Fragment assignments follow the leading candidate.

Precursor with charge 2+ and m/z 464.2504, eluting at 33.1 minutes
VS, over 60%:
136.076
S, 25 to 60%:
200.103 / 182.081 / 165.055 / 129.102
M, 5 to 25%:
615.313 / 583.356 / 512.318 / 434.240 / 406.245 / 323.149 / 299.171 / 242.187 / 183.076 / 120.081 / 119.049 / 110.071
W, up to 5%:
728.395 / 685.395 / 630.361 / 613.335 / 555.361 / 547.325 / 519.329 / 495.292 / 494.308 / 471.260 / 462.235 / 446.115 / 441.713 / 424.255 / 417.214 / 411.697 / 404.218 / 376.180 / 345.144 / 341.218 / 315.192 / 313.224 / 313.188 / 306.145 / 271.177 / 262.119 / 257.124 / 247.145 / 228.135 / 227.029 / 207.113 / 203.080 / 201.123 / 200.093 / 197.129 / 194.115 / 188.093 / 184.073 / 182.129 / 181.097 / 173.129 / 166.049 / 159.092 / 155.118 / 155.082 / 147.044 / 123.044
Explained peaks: 136.076 is immonium Y, 182.081 is y1, 183.076 is b2-NH3, 200.103 is b2, 242.187 is internal-IK, 271.177 is internal-KAA, 306.145 is internal-AAY, 313.188 is b3, 313.224 is internal-IKA, 345.144 is y2, 424.255 is b4-NH3, 434.240 is internal-KAAY, 494.308 is b5-H2O, 495.292 is b5-NH3, 512.318 is b5, 555.361 is a6, 583.356 is b6, 615.313 is y5, 728.395 is y6
Hits:
1. AQIKAAYY [99%]
Precursor error: +0.1 ppm
Share of listed intensity explained: 54%
Backbone bonds with an ion: 5 of 7
Taxon: Homo sapiens
Stretches of unproven order: A1-Q2, K4-A5

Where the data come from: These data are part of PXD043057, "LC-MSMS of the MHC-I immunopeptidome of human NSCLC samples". Biological source: Homo sapiens. Frozen tumor tissue homogenized in CHAPS lysis buffer; MHC I complexes immunoprecipitated with W6/32 antibody beads, acid-eluted, peptides desalted on C18 stage tips; label-free nanoLC-MS/MS (C18, positive mode) on Q Exactive HF or Orbitrap Exploris 480. The sample: material: lung tumor tissue; clinical group: non-small cell lung carcinoma; extract: MHC class I immunoprecipitation (W6/32), eluted peptides. Measurement was carried out with no protease digestion.